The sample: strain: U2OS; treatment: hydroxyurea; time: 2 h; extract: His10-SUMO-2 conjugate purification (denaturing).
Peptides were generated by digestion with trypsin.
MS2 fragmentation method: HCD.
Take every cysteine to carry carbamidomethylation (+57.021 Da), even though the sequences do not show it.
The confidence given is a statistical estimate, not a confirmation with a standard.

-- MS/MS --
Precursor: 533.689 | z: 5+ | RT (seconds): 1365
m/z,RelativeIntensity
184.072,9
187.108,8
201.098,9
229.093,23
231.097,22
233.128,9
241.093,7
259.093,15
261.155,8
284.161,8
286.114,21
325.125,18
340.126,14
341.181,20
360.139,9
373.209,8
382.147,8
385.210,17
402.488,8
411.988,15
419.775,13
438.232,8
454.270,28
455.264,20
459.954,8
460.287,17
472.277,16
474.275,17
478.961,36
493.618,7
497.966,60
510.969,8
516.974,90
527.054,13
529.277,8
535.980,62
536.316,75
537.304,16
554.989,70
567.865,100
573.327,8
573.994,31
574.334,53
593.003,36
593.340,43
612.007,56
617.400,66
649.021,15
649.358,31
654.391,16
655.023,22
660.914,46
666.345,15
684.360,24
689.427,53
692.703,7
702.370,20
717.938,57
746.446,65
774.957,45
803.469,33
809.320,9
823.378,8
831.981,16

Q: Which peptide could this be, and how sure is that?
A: VASTLTEEGGGGGGGGGSVAPKPPRGRKK, firm, 99%

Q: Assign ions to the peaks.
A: 187.11 (SV internal); 229.09 (GGGG internal); 231.10 (TE internal); 259.09 (EE internal); 341.18 (b4-H2O); 360.14 (TEE internal); 373.21 (ASTL internal); 419.78 (y7++); 454.27 (b5-H2O); 459.95 (y13+++); 472.28 (b5); 478.96 (y14+++); 497.97 (y15+++); 516.97 (y16+++); 535.98 (y17+++); 536.32 (y17+++ iso1); 554.99 (y18+++); 567.87 (y10++); 573.33 (b6); 573.99 (y19+++); 593.00 (y20+++); 593.34 (y20+++ iso1); 612.01 (y21+++); 617.40 (y11++); 655.02 (y22+++); 660.91 (y12++); 684.36 (b7-H2O); 689.43 (y13++); 702.37 (b7); 717.94 (y14++); 746.45 (y15++); 774.96 (y16++); 803.47 (y17++); 831.98 (y18++)

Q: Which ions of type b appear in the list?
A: b5, b6 and b7.

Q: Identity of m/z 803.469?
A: The peak at m/z 803.469 comes from y17++, that is, the last 17 residues (GGGGGSVAPKPPRGRKK), charge 2+.

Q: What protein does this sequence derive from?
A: Zinc finger protein 384 (ZNF384, Q8TF68), residues 168 to 196.